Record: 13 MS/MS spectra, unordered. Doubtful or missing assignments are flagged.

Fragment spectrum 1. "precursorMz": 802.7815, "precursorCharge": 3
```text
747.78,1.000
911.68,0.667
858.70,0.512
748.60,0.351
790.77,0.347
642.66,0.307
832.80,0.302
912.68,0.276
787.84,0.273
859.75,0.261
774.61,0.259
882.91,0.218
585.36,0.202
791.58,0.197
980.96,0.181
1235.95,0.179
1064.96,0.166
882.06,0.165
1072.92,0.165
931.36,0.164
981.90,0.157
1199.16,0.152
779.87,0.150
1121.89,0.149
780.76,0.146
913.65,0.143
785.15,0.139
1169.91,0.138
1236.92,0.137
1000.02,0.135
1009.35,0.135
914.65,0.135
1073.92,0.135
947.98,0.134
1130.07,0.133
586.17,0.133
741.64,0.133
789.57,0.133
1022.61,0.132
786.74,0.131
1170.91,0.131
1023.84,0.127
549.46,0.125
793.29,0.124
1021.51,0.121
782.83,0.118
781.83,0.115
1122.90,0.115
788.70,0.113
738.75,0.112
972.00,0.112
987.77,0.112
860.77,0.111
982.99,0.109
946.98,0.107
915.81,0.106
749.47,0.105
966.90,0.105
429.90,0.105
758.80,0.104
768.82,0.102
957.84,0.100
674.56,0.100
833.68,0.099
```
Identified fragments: y5 (549.46), y12++ or b6 (642.66), b7 (741.64), y14++ (747.78), y16++ (832.80), y8 (858.70), y8 iso1 (859.75), b9 (911.68), b9 iso1 (912.68), y18++ (946.98), y9 (957.84), y10 (1072.92), y10 iso1 (1073.92), b11 (1121.89), b11 iso1 (1122.90), y11 (1169.91), b12 (1235.95), b12 iso1 (1236.92)
Suggested sequence: EALQAEVGLPINPDVPVIGFIGR via the M+2 peak, probability 90%; EALQAEVGLPIN[+0.9840]PDVPVIGFIGR via the M+1 peak, probability 5%
Matched intensity: 41%; Backbone bonds with an ion: 9 of 22; Order not shown by the fragments: E1-A5, E6-V7, G8-L9, P10-I11, P16-I18, G19-R23

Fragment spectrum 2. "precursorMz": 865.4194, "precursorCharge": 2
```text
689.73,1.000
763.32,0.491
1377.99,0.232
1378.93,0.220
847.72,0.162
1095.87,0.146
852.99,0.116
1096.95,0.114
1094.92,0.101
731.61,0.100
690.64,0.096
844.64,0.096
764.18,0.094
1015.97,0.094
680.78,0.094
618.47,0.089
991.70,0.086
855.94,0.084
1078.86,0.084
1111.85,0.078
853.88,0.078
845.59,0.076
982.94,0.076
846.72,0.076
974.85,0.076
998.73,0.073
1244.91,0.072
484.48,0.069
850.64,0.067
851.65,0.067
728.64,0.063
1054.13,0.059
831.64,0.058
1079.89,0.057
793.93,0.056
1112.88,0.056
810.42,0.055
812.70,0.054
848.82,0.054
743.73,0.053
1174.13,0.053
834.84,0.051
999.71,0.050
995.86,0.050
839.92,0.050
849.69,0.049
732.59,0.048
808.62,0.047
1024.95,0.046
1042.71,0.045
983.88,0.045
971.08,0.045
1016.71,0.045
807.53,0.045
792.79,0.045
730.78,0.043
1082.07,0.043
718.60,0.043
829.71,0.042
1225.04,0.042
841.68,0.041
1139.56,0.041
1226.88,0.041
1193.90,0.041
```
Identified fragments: y5 (618.47), y12-H2O++ (680.78), y12++ (689.73), y6 (731.61), y6 iso1 (732.59), y13++ (763.32), y7 (844.64), p-H2O++ (855.94), y8 (991.70), b9 (998.73), b9 iso1 (999.71), y9 (1078.86), y9 iso1 (1079.89), b10 (1111.85), b10 iso1 (1112.88), y10 (1193.90), b11 (1226.88), y12 (1377.99), y12 iso1 (1378.93)
Suggested sequence: GFFPSDSFLLDNVDR via the M+1 peak, probability 99%
Matched intensity: 51%; Backbone bonds with an ion: 9 of 14; Order not shown by the fragments: G1-F2, P4-S5, N12-R15

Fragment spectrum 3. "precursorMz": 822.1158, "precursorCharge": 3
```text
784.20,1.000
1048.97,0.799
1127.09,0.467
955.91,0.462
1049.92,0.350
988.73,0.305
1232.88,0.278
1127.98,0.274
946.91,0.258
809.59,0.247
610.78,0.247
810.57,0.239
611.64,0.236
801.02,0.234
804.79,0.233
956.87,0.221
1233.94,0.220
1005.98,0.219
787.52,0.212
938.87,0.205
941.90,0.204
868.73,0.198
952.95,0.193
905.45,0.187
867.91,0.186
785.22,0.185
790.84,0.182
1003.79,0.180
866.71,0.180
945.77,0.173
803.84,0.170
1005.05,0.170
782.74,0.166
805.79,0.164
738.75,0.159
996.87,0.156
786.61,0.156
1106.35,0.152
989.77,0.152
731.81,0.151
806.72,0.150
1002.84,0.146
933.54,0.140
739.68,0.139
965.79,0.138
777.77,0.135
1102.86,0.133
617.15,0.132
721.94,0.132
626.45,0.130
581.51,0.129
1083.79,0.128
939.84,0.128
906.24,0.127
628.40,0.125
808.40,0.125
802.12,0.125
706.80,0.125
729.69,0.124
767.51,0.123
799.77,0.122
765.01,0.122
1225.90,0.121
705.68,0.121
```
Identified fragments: y12++ (617.15), y7 (767.51), y23+++ (784.20), y18++ (955.91), y19++ (1005.05), b20++ (1005.98), y20++ (1048.97), y22++ (1127.09)
Suggested sequence: LPGVSVTFVSDKPGLVVADEGTFK via the M+2 peak, probability 99%
Matched intensity: 25%; Backbone bonds with an ion: 8 of 23; Order not shown by the fragments: G3-V4, T7-K12, P13-V17, A18-E20, G21-K24

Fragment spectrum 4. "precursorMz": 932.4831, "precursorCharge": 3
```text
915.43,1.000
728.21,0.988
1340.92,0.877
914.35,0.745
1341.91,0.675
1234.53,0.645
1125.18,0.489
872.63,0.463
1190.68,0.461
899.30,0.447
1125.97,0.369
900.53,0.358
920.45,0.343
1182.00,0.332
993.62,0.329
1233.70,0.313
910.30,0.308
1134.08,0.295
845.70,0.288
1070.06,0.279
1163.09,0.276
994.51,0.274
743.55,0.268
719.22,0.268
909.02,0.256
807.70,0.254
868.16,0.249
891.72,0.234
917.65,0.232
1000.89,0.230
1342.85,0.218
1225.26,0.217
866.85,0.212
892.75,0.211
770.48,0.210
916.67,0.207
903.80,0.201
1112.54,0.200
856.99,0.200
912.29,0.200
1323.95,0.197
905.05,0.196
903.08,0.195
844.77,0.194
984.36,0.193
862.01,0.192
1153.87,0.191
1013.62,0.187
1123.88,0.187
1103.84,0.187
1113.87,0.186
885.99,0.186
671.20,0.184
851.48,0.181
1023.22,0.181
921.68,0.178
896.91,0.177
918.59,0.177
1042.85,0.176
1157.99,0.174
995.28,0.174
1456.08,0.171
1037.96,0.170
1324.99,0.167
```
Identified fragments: y14++ (728.21), y7 (743.55), b6 (770.48), y8 (872.63), y17++ (899.30), y19++ (1013.62), y10 (1042.85), y20++ (1070.06), b20-H2O++ (1125.18), b20++ (1134.08), y21++ (1163.09), b21-H2O++ (1182.00), b21++ (1190.68), b22++ (1234.53)
Suggested sequence: LEDLWLNDNN[+0.9840]IPSLDGIETILSGPR, probability 25%; LEDLWLNDN[+0.9840]NIPSLDGIETILSGPR, probability 15%; LEDLWLN[+0.9840]DNNIPSLDGIETILSGPR, probability 15%

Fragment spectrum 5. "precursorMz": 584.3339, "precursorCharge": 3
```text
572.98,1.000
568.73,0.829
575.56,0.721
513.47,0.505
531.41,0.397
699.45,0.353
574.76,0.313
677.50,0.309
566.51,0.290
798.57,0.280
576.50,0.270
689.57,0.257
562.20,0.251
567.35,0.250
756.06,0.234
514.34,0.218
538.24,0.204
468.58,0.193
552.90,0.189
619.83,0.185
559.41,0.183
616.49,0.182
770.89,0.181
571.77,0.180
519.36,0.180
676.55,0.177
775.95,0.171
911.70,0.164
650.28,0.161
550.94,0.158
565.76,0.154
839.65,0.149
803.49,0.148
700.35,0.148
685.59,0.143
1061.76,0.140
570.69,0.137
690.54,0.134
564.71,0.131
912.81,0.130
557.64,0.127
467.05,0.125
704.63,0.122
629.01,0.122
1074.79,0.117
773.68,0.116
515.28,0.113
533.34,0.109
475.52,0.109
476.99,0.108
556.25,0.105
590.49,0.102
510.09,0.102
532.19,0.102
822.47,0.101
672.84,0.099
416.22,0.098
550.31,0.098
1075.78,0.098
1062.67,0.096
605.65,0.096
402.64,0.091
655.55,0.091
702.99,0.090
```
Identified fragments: y4 (416.22), y8++ (476.99), y5 (513.47), y5 iso1 (514.34), y9++ (533.34), y6 (676.55), b7 (798.57)
Suggested sequence: SLEEILILYYPLAGR via the M+1 peak, probability 60%

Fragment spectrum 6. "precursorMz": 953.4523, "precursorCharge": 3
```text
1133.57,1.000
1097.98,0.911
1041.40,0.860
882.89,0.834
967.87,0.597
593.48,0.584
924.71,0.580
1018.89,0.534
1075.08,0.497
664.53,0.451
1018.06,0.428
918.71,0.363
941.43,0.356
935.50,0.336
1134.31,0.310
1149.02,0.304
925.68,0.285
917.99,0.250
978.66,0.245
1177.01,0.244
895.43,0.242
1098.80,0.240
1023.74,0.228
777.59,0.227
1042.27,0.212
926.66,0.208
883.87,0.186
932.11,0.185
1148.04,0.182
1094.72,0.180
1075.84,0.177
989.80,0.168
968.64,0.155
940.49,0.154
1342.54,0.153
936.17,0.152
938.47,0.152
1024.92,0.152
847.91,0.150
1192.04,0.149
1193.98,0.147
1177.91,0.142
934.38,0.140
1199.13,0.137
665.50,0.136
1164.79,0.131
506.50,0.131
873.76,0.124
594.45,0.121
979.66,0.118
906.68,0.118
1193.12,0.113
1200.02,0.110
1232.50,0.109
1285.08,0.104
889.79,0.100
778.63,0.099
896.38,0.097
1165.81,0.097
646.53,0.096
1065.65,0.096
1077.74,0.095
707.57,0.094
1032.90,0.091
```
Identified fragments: y4 (506.50), y5 (593.48), y5 iso1 (594.45), y6 (664.53), y6 iso1 (665.50), b6 (707.57), y7 (777.59), y7 iso1 (778.63), b17++ (882.89), b18++ (918.71), y8 (924.71), y8 iso1 (925.68), y18++ (941.43), b9 (978.66), b9 iso1 (979.66), y9 (1023.74), y9 iso1 (1024.92), b10 (1065.65), y10-NH3 (1077.74), y10 (1094.72), b21++ (1097.98), b22++ (1133.57), b11 (1164.79), y11 (1165.81)
Suggested sequence: YGEDLESALSVEDVAN[+0.9840]AAVFLASEDSR, probability 85%; YGEDLESALSVEDVANAAVFLASEDSR via the M+1 peak, probability 5%
Matched intensity: 46%; Backbone bonds with an ion: 12 of 26; Order not shown by the fragments: Y1-E6, S7-L9, E12-N16, E24-R27

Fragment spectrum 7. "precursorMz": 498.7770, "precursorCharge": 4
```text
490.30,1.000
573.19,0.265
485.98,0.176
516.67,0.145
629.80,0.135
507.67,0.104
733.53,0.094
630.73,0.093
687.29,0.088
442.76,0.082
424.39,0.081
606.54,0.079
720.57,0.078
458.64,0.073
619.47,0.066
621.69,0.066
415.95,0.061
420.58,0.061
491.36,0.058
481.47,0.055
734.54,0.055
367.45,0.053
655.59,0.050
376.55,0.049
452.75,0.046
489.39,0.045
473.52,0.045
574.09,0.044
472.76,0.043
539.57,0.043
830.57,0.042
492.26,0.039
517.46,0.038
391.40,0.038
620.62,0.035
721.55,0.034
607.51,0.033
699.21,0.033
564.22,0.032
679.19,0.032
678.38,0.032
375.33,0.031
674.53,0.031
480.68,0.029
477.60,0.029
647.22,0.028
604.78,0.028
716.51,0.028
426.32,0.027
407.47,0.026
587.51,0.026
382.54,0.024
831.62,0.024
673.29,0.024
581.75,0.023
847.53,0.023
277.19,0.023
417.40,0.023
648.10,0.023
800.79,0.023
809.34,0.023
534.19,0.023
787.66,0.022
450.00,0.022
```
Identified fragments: y3 (375.33), y7++ (424.39), y4 (490.30), y4 iso1 (491.36), b9-H2O++ (507.67), b9++ (516.67), b10++ (573.19), b5 (606.54), b5 iso1 (607.51), y5 (619.47), y5 iso1 (620.62), y11++ or b11++ (629.80), b12++ (687.29), y6 (733.53), y7 (847.53)
Suggested sequence: HILLEKPLSLNNEDLDK via the M+1 peak, probability 98%
Matched intensity: 52%; Backbone bonds with an ion: 7 of 16; Order not shown by the fragments: H1-E5, K6-S9, L15-K17

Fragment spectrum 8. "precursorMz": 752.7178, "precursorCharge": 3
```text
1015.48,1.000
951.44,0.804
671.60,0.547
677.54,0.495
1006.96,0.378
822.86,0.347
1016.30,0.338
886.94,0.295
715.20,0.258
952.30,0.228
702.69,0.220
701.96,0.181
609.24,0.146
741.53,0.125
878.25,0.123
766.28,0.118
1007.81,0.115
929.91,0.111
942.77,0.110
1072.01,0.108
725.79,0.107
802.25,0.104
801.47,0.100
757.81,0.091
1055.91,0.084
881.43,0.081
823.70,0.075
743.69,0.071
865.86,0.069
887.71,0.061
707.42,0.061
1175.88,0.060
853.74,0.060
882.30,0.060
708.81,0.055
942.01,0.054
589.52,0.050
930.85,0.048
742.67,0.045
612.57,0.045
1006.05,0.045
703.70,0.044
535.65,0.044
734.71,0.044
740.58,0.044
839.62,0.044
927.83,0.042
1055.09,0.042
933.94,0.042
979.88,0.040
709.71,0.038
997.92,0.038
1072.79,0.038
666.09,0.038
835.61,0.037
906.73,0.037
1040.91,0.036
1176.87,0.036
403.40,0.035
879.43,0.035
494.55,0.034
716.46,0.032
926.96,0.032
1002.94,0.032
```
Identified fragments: y3 (403.40), y9++ (535.65), y5 (589.52), y10++ (609.24), b5 (612.57), y16+++ (677.54), y11++ (701.96), y6 (702.69), y6 iso1 (703.70), b6 (725.79), y12-H2O++ (757.81), y13++ (822.86), y7 (839.62), y14-H2O++ (878.25), y14++ (886.94), b15++ (927.83), y15-H2O++ (942.77), y15++ (951.44), y16-H2O++ (1006.96), y16++ (1015.48), b8 (1040.91), y17++ (1072.01)
Suggested sequence: ILQEQLQ[+0.9840]WFETHLADLDR, probability 75%

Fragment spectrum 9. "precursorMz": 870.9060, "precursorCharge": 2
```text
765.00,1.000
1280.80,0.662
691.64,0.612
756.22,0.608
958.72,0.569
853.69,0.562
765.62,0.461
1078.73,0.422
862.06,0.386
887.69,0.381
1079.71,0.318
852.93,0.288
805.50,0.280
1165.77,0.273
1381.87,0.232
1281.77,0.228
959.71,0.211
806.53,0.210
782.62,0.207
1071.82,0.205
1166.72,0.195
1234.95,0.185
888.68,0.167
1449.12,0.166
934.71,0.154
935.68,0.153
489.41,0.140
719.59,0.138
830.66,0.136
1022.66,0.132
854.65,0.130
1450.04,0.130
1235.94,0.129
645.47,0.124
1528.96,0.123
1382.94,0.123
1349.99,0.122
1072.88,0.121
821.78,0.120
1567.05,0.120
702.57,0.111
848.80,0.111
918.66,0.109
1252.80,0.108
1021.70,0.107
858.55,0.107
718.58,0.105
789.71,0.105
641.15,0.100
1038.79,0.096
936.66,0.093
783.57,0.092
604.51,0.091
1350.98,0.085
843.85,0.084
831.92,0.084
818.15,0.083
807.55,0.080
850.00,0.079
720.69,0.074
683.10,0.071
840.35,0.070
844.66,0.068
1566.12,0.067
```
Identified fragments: y4 (489.41), y5 (604.51), y12++ (641.15), b6-H2O (645.47), y13++ (691.64), b7-H2O (702.57), y6 (718.58), y14-H2O++ (756.22), y14++ (765.00), y7 (805.50), y15++ (821.78), p-H2O++ (862.06), b9-H2O (918.66), y8 (934.71), y9 (1021.70), y10 (1078.73), y10 iso1 (1079.71), y11 (1165.77), y11 iso1 (1166.72), b12 (1252.80), y12 (1280.80), y12 iso1 (1281.77), y13 (1381.87), y13 iso1 (1382.94), y14 (1528.96), b15 (1567.05)
Suggested sequence: VLFTN[+0.9840]SGSESNDSQVR, probability 90%
Matched intensity: 52%; Backbone bonds with an ion: 13 of 15; Order not shown by the fragments: S13-V15

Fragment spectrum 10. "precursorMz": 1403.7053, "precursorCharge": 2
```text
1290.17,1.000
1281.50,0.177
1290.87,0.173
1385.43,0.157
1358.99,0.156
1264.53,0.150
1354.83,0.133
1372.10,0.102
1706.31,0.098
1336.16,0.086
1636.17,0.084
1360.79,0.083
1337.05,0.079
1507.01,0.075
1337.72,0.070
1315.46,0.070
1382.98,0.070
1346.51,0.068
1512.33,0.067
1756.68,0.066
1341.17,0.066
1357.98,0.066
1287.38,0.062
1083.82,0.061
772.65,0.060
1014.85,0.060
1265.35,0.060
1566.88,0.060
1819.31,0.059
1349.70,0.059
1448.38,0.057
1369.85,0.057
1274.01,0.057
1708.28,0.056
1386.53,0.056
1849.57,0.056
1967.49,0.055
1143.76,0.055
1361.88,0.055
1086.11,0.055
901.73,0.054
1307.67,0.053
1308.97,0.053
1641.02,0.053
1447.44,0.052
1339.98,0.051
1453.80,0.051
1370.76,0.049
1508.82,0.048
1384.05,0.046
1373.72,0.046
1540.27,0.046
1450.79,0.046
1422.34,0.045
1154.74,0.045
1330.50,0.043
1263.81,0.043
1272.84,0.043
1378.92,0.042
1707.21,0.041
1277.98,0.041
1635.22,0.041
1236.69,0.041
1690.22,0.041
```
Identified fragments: b10-NH3 (1154.74)
Suggested sequence: NIPQNSWFLANTFEELEGGALEAVR via the M+1 peak, probability 35%; NIPQN[+0.9840]SWFLANTFEELEGGALEAVR, probability 25%; NIPQNSWFLAN[+0.9840]TFEELEGGALEAVR, probability 10%

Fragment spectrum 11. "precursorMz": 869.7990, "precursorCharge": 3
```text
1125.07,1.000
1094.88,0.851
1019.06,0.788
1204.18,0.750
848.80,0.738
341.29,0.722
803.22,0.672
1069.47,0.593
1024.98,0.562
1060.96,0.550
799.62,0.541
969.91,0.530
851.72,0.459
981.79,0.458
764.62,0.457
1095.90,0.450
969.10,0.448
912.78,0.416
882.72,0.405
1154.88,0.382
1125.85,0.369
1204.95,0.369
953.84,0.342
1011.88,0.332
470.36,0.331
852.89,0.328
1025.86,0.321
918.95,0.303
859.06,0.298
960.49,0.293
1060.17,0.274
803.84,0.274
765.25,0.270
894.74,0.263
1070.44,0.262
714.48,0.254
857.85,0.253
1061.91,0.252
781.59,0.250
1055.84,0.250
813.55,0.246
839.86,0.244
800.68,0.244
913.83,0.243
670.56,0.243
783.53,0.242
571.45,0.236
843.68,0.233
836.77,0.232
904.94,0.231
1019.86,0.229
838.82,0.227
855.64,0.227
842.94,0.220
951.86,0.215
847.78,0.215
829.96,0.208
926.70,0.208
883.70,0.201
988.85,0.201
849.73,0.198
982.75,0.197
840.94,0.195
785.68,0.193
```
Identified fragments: y4 (470.36), y5 (571.45), y6 (670.56), b7 (783.53), y7 (799.62), y7 iso1 (800.68), y15++ (813.55), b8 (882.72), b8 iso1 (883.70), y8-H2O (894.74), b17++ (904.94), y8 (912.78), y8 iso1 (913.83), y18++ (969.91), b9 (981.79), b9 iso1 (982.75), y9 (1011.88), b20++ (1069.47), b10 (1094.88), b10 iso1 (1095.90)
Suggested sequence: VTPEELNVVIGSDLEVLEVTEPPK via the M+1 peak, probability 90%; VTPEELN[+0.9840]VVIGSDLEVLEVTEPPK, probability 10%
Matched intensity: 32%; Backbone bonds with an ion: 11 of 23; Order not shown by the fragments: V1-L6, G11-E15, E21-K24

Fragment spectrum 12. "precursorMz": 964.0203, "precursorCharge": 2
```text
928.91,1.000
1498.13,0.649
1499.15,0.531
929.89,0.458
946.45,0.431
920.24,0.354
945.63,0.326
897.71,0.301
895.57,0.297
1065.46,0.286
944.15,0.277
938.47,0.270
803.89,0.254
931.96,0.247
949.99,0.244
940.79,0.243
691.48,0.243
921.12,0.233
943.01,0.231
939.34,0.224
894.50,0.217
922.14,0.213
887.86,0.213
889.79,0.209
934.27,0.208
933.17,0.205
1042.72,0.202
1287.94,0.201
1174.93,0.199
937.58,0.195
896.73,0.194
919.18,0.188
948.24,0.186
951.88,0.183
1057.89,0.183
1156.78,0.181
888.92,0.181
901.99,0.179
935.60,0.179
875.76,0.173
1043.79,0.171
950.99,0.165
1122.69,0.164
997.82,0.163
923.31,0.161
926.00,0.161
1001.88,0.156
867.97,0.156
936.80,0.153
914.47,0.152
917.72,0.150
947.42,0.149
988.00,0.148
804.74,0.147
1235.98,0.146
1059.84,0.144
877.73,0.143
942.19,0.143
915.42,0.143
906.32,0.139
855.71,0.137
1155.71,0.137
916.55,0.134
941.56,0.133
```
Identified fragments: y8 (691.48), y10 (875.76), y19-H2O++ (897.71), y11 (946.45), y11 iso1 (947.42), y12 (1059.84), b12 (1122.69), b13 (1235.98), y14 (1287.94), y16 (1498.13), y16 iso1 (1499.15)
Suggested sequence: GGSNIPIIDLAALGGSSQAGK via the M+1 peak, probability 60%

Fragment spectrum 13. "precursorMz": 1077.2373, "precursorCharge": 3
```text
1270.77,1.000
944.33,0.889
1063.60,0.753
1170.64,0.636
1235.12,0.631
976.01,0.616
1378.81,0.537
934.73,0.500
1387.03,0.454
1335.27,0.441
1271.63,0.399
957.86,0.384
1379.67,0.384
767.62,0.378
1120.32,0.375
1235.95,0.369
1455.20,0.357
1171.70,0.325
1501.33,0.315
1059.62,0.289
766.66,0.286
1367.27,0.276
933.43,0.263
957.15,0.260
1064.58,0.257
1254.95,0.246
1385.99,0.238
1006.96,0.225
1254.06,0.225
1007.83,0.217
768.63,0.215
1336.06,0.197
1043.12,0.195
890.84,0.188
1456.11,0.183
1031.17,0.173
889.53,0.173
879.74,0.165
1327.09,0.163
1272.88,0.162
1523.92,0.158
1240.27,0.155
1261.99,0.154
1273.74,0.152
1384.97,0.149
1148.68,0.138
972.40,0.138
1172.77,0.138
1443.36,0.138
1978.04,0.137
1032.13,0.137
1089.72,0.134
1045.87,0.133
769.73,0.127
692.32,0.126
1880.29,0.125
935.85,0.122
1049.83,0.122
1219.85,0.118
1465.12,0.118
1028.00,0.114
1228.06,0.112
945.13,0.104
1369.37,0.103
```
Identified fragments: b8 (889.53), y17++ (957.15), b9-H2O (972.40), y18++ (1006.96), y19++ (1063.60), b21-H2O++ (1148.68), y21++ (1170.64), y22++ (1235.12), y25-H2O++ (1369.37)
Suggested sequence: LDDESEAETILVEVFGVKPELDELIGLVR via the M+2 peak, probability 60%

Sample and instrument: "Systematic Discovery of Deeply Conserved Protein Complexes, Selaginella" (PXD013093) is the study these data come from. Sample origin: Selaginella moellendorffii. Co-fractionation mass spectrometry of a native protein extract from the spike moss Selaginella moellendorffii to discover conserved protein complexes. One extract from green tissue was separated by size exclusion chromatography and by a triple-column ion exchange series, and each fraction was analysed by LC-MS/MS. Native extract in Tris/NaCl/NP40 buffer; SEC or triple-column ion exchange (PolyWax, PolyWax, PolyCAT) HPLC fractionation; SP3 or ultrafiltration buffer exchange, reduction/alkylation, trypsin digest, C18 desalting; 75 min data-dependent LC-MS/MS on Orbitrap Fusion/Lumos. enzyme=trypsin. Acquired on Orbitrap Fusion Lumos. Fragment tolerance: 0.5 m/z.